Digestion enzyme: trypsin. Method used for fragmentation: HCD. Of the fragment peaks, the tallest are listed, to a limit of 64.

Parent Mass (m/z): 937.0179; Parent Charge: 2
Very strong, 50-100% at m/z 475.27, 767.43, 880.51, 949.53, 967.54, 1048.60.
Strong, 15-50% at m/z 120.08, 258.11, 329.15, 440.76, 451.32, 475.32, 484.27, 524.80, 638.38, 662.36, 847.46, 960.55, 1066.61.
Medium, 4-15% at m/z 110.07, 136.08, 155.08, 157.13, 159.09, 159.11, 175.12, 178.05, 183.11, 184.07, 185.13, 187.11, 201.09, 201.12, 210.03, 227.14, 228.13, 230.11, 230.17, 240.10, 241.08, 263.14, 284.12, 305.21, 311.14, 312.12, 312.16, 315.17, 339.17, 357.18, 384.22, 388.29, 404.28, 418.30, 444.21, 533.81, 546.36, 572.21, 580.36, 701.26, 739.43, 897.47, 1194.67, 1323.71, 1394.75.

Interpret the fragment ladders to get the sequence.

Precursor at m/z 937.0179 and 2+, hence neutral mass 1872.021 Da.

b series from the N-terminal end, starting value H+ (1.007):
b1 404.28: +403.27 = V with the terminal +304.21
b2 475.32: +71.04 = A
b3 638.38: +163.06 = Y
b4 767.43: +129.05 = E
b5 880.51: +113.08 = L/I
b6 967.54: +87.03 = S
b7 1066.61: +99.07 = V
b8 1194.67: +128.06 = Q
b9 1323.71: +129.04 = E
b10 1394.75: +71.04 = A
Last b ion to whole peptide (MH+, less water): 460.27 = a gap (residues unknown)

From these steps alone: [TMTpro]-VAYELSVQEA(460.27 Da). Any L could be I.

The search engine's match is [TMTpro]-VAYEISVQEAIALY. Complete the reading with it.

Gap 460.27 -> IALY (460.269)
Calculated mass 1872.021 Da; observed 1872.021 Da.

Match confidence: high
Peak identities:
136.08 immonium Y
157.13 AI-CO internal
159.11 SV-CO internal
183.11 IS-H2O internal
185.13 AI internal
187.11 SV internal
201.09 EA internal
201.12 IS internal
228.13 VQ internal
230.11 QE-CO internal
240.10 QE-H2O internal
258.11 QE internal
305.21 tag ion
311.14 QEA-H2O internal
315.17 SVQ internal
329.15 QEA internal
339.17 VQE-H2O internal
357.18 VQE internal
404.28 b(1)+
444.21 SVQE internal
475.32 b(2)+
638.38 b(3)+
739.43 a(4)+
767.43 b(4)+
880.51 b(5)+
949.53 b(6)-H2O+
967.54 b(6)+
1048.60 b(7)-H2O+
1066.61 b(7)+
1194.67 b(8)+
1323.71 b(9)+
1394.75 b(10)+